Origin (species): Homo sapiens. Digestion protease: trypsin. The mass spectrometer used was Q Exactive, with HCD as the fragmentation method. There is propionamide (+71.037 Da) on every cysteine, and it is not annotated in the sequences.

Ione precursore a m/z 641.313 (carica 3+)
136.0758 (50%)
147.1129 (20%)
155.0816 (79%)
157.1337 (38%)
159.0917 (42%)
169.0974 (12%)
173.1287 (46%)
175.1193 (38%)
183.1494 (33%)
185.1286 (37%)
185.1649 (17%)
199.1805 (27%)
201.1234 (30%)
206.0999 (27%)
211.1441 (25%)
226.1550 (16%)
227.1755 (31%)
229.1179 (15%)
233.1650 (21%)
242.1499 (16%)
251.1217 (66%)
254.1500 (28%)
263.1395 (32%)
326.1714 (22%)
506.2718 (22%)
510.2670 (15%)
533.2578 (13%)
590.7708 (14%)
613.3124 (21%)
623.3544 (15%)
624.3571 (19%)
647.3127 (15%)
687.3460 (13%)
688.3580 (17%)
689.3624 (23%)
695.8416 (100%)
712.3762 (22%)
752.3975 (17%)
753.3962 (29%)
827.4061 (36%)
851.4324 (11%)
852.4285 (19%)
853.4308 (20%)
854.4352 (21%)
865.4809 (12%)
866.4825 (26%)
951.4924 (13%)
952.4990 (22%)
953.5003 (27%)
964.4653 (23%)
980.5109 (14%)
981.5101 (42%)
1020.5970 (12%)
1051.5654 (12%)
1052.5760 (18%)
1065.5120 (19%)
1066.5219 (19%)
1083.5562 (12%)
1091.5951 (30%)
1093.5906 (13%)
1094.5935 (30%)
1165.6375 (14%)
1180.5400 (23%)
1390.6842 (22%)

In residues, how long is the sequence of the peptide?
16 residues in total.

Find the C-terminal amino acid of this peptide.
Arginine [R].

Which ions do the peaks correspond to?
- y1 +R, 175.1193
- y4 +FQY, 613.3124
- y5 +V, 712.3762
- y6 +D, 827.4061
- y7 +H, 964.4653
- y8 +T, 1065.5120
- y8++, 533.2578
- y9 +D, 1180.5400
- y9++, 590.7708
- y10++ +L, 647.3127
- y11 +P, 1390.6842
- y11++, 695.8416
- a2, 251.1217
- internal-PGV, 254.1500
- internal-PLD, 326.1714
- Imm-Y, 136.0758
- y8 isotope, 1066.5219

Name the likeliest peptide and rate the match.
MFPGVPLDTHDVFQYR [99%]

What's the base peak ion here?
You are looking at y11++ at m/z 695.8416, which corresponds to the last 11 residues (PLDTHDVFQYR), charge 2+.

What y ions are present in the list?
y1, y4, y5, y6, y7, y8, y9, y10 and y11.

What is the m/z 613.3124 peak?
What appears at m/z 613.3124 is y4, namely the last 4 residues (FQYR), charge 1+.